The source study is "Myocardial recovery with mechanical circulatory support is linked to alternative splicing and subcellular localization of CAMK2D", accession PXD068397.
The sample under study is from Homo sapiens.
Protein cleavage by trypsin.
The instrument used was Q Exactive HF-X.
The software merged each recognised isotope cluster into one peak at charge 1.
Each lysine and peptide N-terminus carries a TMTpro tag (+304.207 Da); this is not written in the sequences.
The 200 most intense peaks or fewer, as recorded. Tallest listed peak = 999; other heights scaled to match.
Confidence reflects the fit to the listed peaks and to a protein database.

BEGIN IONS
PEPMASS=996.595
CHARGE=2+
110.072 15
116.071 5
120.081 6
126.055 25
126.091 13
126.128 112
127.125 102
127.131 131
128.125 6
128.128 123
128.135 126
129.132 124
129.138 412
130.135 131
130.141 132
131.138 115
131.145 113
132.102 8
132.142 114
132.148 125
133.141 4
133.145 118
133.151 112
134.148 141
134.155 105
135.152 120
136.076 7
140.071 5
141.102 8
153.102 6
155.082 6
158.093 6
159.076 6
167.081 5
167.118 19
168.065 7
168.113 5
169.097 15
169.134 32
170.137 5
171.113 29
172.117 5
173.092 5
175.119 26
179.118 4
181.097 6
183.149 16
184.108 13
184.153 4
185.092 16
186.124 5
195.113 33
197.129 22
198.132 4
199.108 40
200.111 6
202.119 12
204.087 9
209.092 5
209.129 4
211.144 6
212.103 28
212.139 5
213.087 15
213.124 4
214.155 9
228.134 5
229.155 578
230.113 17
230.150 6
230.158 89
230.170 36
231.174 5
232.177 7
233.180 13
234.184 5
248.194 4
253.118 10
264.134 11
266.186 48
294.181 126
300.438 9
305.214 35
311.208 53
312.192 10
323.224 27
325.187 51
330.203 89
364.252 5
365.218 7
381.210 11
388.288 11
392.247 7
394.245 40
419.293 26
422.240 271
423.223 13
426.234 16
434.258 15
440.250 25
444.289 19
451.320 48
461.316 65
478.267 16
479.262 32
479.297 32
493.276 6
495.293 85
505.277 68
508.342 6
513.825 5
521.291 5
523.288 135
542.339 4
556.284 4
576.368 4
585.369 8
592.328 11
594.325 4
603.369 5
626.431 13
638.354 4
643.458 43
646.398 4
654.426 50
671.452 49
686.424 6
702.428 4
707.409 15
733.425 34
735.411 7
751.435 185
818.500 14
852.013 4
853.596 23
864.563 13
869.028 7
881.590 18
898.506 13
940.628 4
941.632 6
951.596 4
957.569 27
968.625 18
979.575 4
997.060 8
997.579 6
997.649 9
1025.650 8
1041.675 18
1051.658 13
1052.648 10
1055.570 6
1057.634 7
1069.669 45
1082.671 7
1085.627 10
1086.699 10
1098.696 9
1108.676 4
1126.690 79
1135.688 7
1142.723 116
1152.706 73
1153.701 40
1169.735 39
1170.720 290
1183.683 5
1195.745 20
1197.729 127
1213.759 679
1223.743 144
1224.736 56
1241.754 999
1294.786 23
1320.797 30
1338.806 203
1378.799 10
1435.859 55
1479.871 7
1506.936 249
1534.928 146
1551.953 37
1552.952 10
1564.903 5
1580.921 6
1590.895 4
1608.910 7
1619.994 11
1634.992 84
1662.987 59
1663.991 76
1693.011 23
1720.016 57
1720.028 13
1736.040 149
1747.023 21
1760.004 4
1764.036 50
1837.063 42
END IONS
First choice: RPIPISTTAPPVQTPL
Chance of being right: 0.99
Modifications: only the fixed ones; Calculated monoisotopic mass: 1991.1740 Da; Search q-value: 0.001; Source protein: LIM domain-binding protein 3 (LDB3, O75112); Location: 85-100; Precursor neutral mass: 1991.175 Da
Identified fragments: tag reporter 126.128, tag reporter 127.125, tag reporter 127.131, tag reporter 128.125, tag reporter 128.128, tag reporter 128.135, tag reporter 129.132, tag reporter 129.138, tag reporter 130.135, tag reporter 130.141, tag reporter 131.138, tag reporter 131.145, tag reporter 132.142, tag reporter 132.148, tag reporter 133.141, tag reporter 133.145, tag reporter 133.151, tag reporter 134.148, tag reporter 134.155, tag reporter 135.152, internal AP-CO 141.102, internal TA-H2O 155.082, internal PP-CO 167.118, internal AP 169.097, internal PV-CO 169.134, internal PV-CO iso1 170.137, internal TP-CO 171.113, internal TP-CO iso1 172.117, internal TA 173.092, internal TP-H2O 181.097, internal PP 195.113, internal PV 197.129, internal PV iso1 198.132, internal TP 199.108, internal TP iso1 200.111, internal QT-CO 202.119, y(2)-H2O 211.144, internal QT-H2O 212.103, internal VQ 228.134, y(2) 229.155, internal QT 230.113, y(2) iso1 230.158, internal PPV 294.181, whole tag 305.214, y(3)-H2O 312.192, internal PVQ 325.187, y(3) 330.203, internal APPV 365.218, internal PPVQ 422.240, internal PVQT 426.234, y(4)-H2O 440.250, b(1) 461.316, internal PPVQT 523.288, a(3) 643.458, b(3)-NH3 654.426, b(3) 671.452, y(7)-H2O 733.425, y(7) 751.435, a(5) 853.596, b(5)-NH3 864.563, b(5) 881.590, a(6) 940.628, b(6)-NH3 951.596, b(6) 968.625, a(7) 1041.675, b(7)-H2O 1051.658, b(7)-NH3 1052.648, b(7) 1069.669, a(8) 1142.723, b(8)-H2O 1152.706, b(8)-H2O iso1 1153.701, b(8) 1170.720, a(9) 1213.759, b(9)-H2O 1223.743, b(9)-H2O iso1 1224.736, b(9) 1241.754, b(10)-H2O 1320.797, b(10) 1338.806, b(11) 1435.859, a(12) 1506.936, b(12) 1534.928, a(13) 1634.992, b(13) 1662.987, b(13) iso1 1663.991, a(14) 1736.040, b(14)-NH3 1747.023, b(14) 1764.036